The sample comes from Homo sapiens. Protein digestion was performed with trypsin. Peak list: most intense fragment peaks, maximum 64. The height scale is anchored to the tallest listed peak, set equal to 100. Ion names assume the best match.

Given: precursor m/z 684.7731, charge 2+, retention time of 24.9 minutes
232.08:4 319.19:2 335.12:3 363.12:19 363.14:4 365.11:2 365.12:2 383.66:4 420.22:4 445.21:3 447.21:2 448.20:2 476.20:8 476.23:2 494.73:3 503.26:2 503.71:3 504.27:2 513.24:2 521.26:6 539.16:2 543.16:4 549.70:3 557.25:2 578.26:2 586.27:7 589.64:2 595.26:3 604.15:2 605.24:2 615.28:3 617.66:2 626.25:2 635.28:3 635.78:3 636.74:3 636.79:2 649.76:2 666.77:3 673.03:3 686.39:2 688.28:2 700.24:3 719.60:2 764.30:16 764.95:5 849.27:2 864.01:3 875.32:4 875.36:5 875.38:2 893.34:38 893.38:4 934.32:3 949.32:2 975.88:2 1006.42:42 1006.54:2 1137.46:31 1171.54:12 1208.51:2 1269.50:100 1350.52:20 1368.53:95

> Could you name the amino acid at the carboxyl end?
It is arginine (R).

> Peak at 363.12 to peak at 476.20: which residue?
The peaks are 113.08 apart, matching leucine or isoleucine (L/I) with residue mass 113.08.

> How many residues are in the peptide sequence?
It contains 11 residues.

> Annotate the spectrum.
b2 232.08, a3 335.12, b3 363.12, y4 420.22, int AMLE 445.21, a4 448.20, b4 476.20, y5-H2O 503.26, y5 521.26, b5 605.24, precursor-H3PO4(2+) 635.78, y6 764.30, y7-H2O 875.32, y7 893.34, b7 949.32, y8 1006.42, y9 1137.46, y10 1208.51, precursor 1368.53

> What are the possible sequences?
C[Carbamidomethyl]AMLEY[Phospho]TTGSR
ID confidence: confident